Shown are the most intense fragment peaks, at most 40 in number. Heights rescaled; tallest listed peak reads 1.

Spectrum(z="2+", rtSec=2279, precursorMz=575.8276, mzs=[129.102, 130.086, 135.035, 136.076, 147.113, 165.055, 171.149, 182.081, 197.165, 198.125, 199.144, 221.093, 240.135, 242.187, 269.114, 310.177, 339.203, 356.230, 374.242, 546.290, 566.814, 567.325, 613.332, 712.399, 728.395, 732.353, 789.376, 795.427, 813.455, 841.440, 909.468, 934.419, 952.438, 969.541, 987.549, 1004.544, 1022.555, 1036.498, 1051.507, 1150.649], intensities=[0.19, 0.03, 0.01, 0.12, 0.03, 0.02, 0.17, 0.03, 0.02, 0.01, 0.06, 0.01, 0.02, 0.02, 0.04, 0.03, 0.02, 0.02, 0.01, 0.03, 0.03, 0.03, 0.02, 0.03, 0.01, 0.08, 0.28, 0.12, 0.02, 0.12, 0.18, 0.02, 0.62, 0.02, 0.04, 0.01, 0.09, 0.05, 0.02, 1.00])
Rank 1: KINPTSSLYK [0.99]
Calculated mass: 1149.6394 Da
Cleavages seen: 6 of 9
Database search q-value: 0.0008
Species: Homo sapiens
Precursor neutral mass: 1149.641 Da
Peak annotations:
y1-H2O	129.102
y1-NH3	130.086
Y immonium	136.076
y1	147.113
b2	242.187
y2	310.177
b3-NH3	339.203
b3	356.230
b7	728.395
y7	795.427
y8	909.468
b9	1004.544
y9	1022.555
precursor	1150.649
Probable second peptide in the scan: VVYGGEGDNLK, 2+, precursor 575.79. Ions: b2 199.144, y3 374.242, y5 546.290, y7 732.353, y8 789.376, y9 952.438, y10 1051.507

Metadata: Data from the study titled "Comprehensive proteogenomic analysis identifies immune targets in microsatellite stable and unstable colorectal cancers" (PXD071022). Sample source (organism): Homo sapiens. Sample details: material: primary tumor tissue (colon); clinical group: colorectal adenocarcinoma; extract: HLA class I peptides (W6/32 immunoprecipitation). The workflow contained no protease digestion step. Recorded on Orbitrap Ascend.